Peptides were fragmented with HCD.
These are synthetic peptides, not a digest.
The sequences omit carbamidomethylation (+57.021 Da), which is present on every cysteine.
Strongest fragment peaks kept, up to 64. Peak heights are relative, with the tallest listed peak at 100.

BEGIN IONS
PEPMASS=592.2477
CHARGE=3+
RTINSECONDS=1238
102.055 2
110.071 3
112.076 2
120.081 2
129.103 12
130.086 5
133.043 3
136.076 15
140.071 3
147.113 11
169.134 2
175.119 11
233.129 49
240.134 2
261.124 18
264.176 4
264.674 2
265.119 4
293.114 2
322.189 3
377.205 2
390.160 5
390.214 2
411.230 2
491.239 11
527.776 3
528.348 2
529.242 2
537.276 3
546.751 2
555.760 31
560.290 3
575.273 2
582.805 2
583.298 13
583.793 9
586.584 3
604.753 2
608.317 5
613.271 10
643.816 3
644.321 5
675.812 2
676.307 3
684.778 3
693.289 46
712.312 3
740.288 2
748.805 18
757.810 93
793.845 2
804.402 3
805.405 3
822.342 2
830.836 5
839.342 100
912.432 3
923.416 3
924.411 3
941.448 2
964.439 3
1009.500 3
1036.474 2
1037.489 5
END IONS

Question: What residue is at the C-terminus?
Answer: Arginine, written R.

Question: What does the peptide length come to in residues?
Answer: Number of residues: 14.

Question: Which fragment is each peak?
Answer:
| m/z | ion |
|---|---|
| 102.055 | immonium E |
| 120.081 | immonium F |
| 133.043 | immonium C(cam) |
| 136.076 | immonium Y |
| 175.119 | y1 |
| 233.129 | a2 |
| 261.124 | b2 |
| 265.119 | int(YE-CO) |
| 293.114 | int(YE) |
| 390.214 | y3 |
| 491.239 | y8++ |
| 537.276 | y4 |
| 546.751 | y9-H2O++ |
| 555.760 | y9++ |
| 604.753 | y10-NH3++ |
| 608.317 | y5 |
| 613.271 | y10++ |
| 684.778 | y11-NH3++ |
| 693.289 | y11++ |
| 748.805 | y12-H2O++ |
| 757.810 | y12++ |
| 804.402 | y7-NH3 |
| 830.836 | y13-NH3++ |
| 839.342 | y13++ |
| 964.439 | y8-NH3 |

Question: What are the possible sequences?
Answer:
1. PYECDECGRAFSQR (0.99)

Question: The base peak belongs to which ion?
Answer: Peak at m/z 839.342, assigned y13++: the last 13 residues (YECDECGRAFSQR), charge 2+.

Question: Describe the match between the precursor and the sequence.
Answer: The calculated m/z comes out at 592.2472, for an error of +0.8 ppm.

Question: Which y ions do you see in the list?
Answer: y1, y3, y4, y5, y8, y9, y10, y11, y12 and y13.